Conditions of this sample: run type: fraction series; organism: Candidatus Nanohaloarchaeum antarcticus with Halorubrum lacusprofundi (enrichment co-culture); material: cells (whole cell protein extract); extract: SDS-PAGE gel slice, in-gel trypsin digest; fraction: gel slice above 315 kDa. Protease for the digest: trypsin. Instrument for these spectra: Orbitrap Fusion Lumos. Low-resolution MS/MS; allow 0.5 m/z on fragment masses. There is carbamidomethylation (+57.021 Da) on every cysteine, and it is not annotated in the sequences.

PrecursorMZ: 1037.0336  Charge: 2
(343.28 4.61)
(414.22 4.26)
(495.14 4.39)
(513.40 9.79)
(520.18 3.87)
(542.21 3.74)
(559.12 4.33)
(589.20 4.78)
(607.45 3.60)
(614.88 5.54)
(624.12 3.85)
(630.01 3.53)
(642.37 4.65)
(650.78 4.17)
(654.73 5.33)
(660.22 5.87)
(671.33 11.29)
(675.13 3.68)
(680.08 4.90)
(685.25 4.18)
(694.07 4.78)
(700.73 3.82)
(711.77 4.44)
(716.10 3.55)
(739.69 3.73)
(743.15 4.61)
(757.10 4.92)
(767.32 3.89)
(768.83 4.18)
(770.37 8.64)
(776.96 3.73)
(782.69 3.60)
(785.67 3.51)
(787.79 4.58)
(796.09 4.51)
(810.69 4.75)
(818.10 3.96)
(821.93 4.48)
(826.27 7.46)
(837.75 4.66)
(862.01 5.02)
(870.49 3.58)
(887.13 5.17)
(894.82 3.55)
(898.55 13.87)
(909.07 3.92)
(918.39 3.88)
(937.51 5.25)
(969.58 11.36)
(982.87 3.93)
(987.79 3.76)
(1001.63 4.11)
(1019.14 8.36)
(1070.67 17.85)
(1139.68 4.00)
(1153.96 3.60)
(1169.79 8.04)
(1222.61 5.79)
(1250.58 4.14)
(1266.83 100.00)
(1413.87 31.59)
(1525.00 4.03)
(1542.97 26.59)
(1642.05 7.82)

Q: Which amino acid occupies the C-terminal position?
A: Arginine [R].

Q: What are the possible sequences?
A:
1. ADGSTVEFPVTAQVGTPAAVR (confidence 0.99)

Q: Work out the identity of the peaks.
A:
- 513.40: y(5)
- 671.33: y(7)
- 770.37: y(8)
- 898.55: y(9)
- 969.58: y(10)
- 1070.67: y(11)
- 1169.79: y(12)
- 1266.83: y(13)
- 1413.87: y(14)
- 1542.97: y(15)
- 1642.05: y(16)
- 1001.63: y(20)^2+
- 660.22: b(7)
- 414.22: b(5)-18
- 642.37: b(7)-18

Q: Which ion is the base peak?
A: The peak at m/z 1266.83 is y(13): the last 13 residues (PVTAQVGTPAAVR), charge 1+.

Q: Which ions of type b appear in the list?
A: b7.

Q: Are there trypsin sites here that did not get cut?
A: None.

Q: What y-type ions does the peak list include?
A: y5, y7, y8, y9, y10, y11, y12, y13, y14, y15, y16 and y20.